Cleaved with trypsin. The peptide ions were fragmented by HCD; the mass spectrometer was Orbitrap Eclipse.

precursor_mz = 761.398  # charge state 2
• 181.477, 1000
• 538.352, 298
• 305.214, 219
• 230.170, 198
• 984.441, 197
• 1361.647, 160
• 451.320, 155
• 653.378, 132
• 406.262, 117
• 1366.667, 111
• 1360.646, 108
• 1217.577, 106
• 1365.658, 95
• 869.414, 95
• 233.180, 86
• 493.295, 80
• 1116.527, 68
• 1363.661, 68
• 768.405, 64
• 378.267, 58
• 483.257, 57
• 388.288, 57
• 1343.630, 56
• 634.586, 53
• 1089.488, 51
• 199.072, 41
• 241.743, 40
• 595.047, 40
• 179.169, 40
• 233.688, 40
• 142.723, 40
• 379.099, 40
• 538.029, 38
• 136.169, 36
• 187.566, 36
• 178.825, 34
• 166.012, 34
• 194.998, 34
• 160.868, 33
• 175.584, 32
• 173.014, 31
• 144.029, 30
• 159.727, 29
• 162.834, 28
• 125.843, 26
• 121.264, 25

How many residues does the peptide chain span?
It contains 9 residues.

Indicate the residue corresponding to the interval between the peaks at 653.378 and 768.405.
The peaks are 115.027 apart, matching aspartate (D) with residue mass 115.027.

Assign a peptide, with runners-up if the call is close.
[TMTpro]-TSSSSDDSK[TMTpro]
Probability: 99%

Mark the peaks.
- 538.352: y2+
- 305.214: tag ion
- 984.441: b7+
- 451.320: y1+
- 653.378: y3+
- 406.262: b1+
- 869.414: b6+
- 493.295: b2+
- 1116.527: y8+
- 768.405: y4+
- 378.267: a1+

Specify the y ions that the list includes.
y1, y2, y3, y4 and y8.